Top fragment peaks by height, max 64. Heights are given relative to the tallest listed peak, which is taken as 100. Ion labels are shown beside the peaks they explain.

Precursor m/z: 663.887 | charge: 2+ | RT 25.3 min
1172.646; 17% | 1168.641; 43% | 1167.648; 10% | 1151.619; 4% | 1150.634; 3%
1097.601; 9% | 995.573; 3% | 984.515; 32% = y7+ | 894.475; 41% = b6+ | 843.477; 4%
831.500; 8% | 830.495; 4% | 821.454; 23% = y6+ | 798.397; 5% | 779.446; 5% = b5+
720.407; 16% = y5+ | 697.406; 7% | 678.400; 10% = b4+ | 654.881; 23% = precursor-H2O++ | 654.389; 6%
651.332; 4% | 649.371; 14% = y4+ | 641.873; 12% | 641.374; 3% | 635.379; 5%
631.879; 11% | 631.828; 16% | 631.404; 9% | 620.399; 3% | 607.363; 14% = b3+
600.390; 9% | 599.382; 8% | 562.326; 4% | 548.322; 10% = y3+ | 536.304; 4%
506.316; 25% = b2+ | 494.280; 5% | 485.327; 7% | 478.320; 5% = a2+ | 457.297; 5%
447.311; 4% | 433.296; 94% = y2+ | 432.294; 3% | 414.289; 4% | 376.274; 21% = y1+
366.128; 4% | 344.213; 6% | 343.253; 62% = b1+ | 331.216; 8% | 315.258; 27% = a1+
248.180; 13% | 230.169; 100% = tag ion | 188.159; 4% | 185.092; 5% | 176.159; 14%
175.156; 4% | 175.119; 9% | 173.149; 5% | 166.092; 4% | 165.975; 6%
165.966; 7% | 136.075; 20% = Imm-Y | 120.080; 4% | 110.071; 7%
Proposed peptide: (tmt)-LYTATDGK(tmt)
Est. probability: 99%
Modifications: a TMT 6/10/11-plex tag on the N-terminus and a TMT 6/10/11-plex tag on K8 | Monoisotopic mass: 1325.7597 Da | Intensity explained: 61% | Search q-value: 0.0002 | Organism: Oceanidesulfovibrio marinus | Precursor neutral mass: 1325.759 Da | Residues the ladder does not order: none

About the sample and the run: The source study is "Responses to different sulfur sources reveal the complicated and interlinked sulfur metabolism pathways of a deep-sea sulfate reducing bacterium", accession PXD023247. In terms of species, the sample is from Oceanidesulfovibrio marinus. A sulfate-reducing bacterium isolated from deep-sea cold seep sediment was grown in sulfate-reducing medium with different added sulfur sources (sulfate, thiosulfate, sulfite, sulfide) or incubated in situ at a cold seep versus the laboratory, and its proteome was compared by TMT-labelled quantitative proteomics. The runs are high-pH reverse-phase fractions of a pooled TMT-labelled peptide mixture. Digest: trypsin. Instrument = Q Exactive Plus; fragmentation = HCD.